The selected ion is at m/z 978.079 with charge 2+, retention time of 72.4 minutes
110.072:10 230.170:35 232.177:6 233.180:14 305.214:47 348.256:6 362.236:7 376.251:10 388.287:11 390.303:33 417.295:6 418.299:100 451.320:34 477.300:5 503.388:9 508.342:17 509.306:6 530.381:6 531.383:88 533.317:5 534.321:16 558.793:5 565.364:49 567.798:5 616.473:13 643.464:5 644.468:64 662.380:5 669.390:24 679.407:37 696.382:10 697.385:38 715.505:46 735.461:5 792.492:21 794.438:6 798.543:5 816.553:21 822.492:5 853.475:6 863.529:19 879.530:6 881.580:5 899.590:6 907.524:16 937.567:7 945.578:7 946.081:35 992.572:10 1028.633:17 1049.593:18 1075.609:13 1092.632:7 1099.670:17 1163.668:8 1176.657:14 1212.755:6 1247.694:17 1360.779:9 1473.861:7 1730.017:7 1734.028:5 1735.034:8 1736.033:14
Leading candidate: [TMTpro]-LLLATM[Oxidation]EALNGGK[TMTpro]
Certainty: 0.99
Mods: a TMTpro tag on the N-terminus, oxidation on M6 and a TMTpro tag on K13; Formula: C74[13C]14H153N17[15N]4O25S; Explained intensity: 70%; Protein match: Aldehyde dehydrogenase 1A1 (Aldh1a1, P24549); Observed mass: 1954.143 Da; Order taken from the database: none
Interpreted peaks:
m/z 418.299: b1
m/z 531.383: b2
m/z 644.468: b3
m/z 565.364: y3
m/z 305.214: cleaved tag
m/z 715.505: b4
m/z 679.407: y4
m/z 946.081: parent-CH4SO++
m/z 451.320: y1
m/z 390.303: a1
m/z 792.492: y5
m/z 816.553: b5
m/z 863.529: y6
m/z 508.342: y2
m/z 1247.694: y10-CH4SO
m/z 1028.633: b7-CH4SO
m/z 1099.670: b8-CH4SO
m/z 1176.657: y9-CH4SO
m/z 1075.609: y8-CH4SO
m/z 616.473: a3
m/z 992.572: y7
m/z 503.388: a2
m/z 1360.779: y11-CH4SO
m/z 1163.668: b8
m/z 1092.632: b7
m/z 1473.861: y12-CH4SO
m/z 945.578: b6-H2O
m/z 1212.755: b9-CH4SO
m/z 899.590: b6-CH4SO
m/z 798.543: b5-H2O
m/z 662.380: y4-NH3

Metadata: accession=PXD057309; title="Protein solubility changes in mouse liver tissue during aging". The material is from Mus musculus. Sample conditions: run type: fraction series; material: liver; fraction: 15. Proteins were cut into peptides with trypsin. Instrument: Orbitrap Exploris 480 (fragmentation by HCD).